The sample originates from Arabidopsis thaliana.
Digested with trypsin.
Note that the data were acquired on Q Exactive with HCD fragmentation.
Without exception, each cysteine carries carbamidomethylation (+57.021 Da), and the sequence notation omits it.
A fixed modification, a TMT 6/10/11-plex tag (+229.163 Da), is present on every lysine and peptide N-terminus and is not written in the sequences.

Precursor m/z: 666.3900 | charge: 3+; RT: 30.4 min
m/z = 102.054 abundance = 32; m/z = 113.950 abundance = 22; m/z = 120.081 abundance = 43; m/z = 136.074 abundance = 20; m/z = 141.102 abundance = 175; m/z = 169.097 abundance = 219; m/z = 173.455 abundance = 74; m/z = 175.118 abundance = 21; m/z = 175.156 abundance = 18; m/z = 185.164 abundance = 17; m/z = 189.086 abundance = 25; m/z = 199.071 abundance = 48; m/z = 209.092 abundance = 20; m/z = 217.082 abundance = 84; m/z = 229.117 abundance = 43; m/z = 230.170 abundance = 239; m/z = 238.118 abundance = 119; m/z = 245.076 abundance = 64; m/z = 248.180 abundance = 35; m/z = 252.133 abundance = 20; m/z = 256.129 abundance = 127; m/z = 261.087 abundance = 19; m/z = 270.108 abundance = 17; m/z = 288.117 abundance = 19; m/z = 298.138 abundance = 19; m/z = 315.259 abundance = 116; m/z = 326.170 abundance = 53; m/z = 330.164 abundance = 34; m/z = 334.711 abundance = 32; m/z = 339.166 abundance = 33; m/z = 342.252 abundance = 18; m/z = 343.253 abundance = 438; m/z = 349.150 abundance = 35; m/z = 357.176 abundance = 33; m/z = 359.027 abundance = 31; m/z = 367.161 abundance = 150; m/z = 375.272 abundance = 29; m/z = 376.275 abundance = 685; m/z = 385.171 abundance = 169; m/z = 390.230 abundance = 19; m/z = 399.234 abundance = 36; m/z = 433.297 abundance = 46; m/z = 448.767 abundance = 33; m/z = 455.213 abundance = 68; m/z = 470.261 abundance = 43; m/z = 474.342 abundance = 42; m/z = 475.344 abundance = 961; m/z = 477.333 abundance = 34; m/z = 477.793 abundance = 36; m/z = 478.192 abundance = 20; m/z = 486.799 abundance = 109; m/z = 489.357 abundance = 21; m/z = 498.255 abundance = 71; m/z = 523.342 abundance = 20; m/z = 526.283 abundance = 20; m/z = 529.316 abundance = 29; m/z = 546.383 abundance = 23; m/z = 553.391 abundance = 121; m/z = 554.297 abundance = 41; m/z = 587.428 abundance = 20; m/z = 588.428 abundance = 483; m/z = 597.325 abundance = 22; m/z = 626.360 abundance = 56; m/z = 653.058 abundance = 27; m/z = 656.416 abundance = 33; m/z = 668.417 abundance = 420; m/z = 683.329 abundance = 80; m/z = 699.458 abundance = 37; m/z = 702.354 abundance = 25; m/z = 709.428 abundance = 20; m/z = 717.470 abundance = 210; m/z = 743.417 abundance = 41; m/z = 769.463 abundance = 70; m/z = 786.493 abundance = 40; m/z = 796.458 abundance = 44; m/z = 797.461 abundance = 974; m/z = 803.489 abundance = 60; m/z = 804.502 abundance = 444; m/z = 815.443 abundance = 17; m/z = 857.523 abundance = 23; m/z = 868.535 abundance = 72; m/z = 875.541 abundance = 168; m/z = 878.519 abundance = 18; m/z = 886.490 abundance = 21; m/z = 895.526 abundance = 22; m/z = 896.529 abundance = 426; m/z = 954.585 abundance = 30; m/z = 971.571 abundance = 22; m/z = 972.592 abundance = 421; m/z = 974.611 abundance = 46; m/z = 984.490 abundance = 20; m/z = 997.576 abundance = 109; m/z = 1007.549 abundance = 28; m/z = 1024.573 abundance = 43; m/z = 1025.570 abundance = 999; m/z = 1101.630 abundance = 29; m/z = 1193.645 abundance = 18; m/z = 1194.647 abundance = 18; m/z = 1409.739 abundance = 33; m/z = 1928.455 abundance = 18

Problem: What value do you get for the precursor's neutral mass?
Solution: 1996.148 Da, found by subtracting 1.00728 from the m/z and multiplying the difference by 3.

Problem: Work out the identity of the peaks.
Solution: y1 +K (376.28) | y2 +V (475.34) | y3 +I (588.43) | y4 +E (717.47) | y5 +S (804.50) | y6 +A (875.54) | y7 +P (972.59) | y7(2+) (486.80) | y8 +E (1101.63) | b1 +I (343.25) | b3 +PL (553.39) | b4 +D (668.42) | b5 +E (797.46) | b6 +V (896.53) | b7 +E (1025.57) | b11 (1409.74) | y4-H2O (699.46) | y5-H2O (786.49) | y6-H2O (857.52) | y7-H2O (954.59) | y7-H2O(2+) (477.79) | b6-H2O (878.52) | a1 (315.26) | a5 (769.46) | a6 (868.54) | a7 (997.58) | internal-PA-CO (141.10) | internal-PA (169.10) | internal-SE-CO (189.09) | internal-SE-H2O (199.07) | internal-SE (217.08) | internal-LD (229.12) | internal-PAS-H2O (238.12) | internal-DE (245.08) | internal-PAS (256.13) | internal-ASE-H2O (270.11) | internal-ASE (288.12) | internal-EPA (298.14) | internal-PLD (326.17) | internal-SEI (330.16) | internal-EPAS (385.17) | internal-PLDE (455.21) | internal-PASEI (498.26) | internal-PASEIV (597.33) | internal-PLDEVE (683.33) | immonium E (102.05) | intact tag (230.17)

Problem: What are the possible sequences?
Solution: IPLDEVEPASEIVK
Certainty: 99%
Lower-ranked matches: -

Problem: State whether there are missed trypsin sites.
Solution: No missed sites.

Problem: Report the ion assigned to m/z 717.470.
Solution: m/z 717.470, ion y4, the last 4 residues (EIVK), charge 1+.